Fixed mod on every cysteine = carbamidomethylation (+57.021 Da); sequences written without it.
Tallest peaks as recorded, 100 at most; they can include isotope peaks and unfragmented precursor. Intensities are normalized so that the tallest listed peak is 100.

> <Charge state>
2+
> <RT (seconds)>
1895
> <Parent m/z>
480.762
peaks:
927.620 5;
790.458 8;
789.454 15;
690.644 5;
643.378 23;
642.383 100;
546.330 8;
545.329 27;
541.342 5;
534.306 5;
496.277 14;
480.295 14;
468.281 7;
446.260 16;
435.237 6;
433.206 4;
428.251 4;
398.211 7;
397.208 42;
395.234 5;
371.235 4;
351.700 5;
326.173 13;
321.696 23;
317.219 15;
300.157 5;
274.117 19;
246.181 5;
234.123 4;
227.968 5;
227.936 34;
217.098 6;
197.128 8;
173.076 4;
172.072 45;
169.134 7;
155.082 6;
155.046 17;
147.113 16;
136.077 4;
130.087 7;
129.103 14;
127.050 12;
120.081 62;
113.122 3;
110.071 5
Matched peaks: 642.383 (y(6)); 120.081 (F immonium); 172.072 (b(2)); 397.208 (PVEA internal); 545.329 (y(5)); 321.696 (y(6)++); 155.046 (b(2)-NH3); 446.260 (y(4)); 147.113 (y(1)); 789.454 (y(7)); 317.219 (y(3)); 496.277 (PVEAV internal); 129.103 (y(1)-H2O); 326.173 (PVE internal); 546.330 (y(5) iso1); 790.458 (y(7) iso1); 197.128 (PV internal); 398.211 (PVEA internal iso1); 169.134 (PV-CO internal); 130.087 (y(1)-NH3); 300.157 (VEA internal); 246.181 (y(2)); 395.234 (y(7)++); 428.251 (y(4)-H2O); 173.076 (b(2) iso1)
Proposed sequence: GNFPVEAVK
Probability: 0.99
Alternatives: none in contention
PTMs: none
Calculated monoisotopic mass: 959.5076 Da
Intensity explained: 73%
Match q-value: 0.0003
Order not shown by the fragments: G1-N2

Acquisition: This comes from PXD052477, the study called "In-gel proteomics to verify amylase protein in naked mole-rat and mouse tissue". Organisms in this study: Mus musculus and Heterocephalus glaber. Experimental condition: extract: in-gel tryptic digest. Cleaved with trypsin. Data were collected with HCD fragmentation on Orbitrap Exploris 480.